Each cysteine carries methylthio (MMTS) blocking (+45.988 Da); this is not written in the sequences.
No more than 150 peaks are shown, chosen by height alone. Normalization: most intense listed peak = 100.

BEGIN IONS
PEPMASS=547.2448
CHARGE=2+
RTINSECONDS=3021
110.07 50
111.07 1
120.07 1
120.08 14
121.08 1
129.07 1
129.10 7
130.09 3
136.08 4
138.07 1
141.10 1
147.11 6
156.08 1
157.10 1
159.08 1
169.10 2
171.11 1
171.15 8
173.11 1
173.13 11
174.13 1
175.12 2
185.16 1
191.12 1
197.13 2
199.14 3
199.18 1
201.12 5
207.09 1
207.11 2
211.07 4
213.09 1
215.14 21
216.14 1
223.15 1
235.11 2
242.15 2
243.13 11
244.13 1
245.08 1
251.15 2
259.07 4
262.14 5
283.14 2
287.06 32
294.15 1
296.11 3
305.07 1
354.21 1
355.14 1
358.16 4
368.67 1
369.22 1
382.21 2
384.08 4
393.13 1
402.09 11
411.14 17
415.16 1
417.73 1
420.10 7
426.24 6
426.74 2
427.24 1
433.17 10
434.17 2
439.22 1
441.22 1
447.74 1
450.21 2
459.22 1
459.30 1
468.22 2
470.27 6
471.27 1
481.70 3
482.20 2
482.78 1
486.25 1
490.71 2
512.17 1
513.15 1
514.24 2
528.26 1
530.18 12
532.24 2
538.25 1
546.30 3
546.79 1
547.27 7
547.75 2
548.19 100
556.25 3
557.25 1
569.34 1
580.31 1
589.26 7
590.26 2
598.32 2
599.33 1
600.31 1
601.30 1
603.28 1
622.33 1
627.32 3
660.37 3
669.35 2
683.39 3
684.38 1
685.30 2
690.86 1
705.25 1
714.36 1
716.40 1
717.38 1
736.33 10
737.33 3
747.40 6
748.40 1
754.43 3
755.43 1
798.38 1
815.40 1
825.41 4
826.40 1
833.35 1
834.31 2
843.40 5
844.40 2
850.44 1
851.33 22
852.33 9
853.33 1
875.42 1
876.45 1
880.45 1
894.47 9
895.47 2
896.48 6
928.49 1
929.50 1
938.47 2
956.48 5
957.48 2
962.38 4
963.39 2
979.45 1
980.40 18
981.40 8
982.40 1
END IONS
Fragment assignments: H immonium (110.07) | a2 (215.14) | y8 (980.40) | F immonium (120.08) | b2 (243.13) | y3 (433.17) | y6 (736.33) | y8 M+1 (981.40) | y5 (589.26) | y1-18 (129.10) | y1 (147.11) | b3 (358.16) | y8-18 (962.38) | y2 (296.11) | y8-18(2+) (481.70) | y6 M+1 (737.33) | y1-17 (130.09) | y5 M+1 (590.26) | y4 (532.24) | y3 M+1 (434.17) | y8-18(2+) M+1 (482.20) | y8(2+) (490.71) | y8-18 M+1 (963.39) | a2 M+1 (216.14) | y8 M+2 (982.40) | H immonium M+1 (111.07) | internal GVH (294.15) | internal FGVH (441.22) | y3-18 (415.16) | y6(2+) (368.67) | b7 (798.38) | F immonium M+1 (121.08)
Sequences that fit:
  IEDFGVHCK (prob. 0.99)
Modified residues: only the fixed ones
Error: +1.7 ppm
Explained intensity: 32%
Backbone bonds with an ion: 8 of 8
From protein: COP9 signalosome complex subunit 5 (Cops5, F7EUU4)
Species: Rattus norvegicus
Residues whose order the peaks leave open: none

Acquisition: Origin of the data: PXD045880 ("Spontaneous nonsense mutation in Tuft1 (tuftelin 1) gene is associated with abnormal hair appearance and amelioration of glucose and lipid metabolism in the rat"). Sample organism: Rattus norvegicus. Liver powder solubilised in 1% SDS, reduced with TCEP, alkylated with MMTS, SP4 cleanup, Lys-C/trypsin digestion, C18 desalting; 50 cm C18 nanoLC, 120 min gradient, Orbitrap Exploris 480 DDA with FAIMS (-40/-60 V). Conditions of this sample: strain: BXH6 recombinant inbred; material: liver; genotype: wild type. Proteins were digested with trypsin. Tandem mass spectra were obtained on Orbitrap Exploris 480 by means of HCD fragmentation.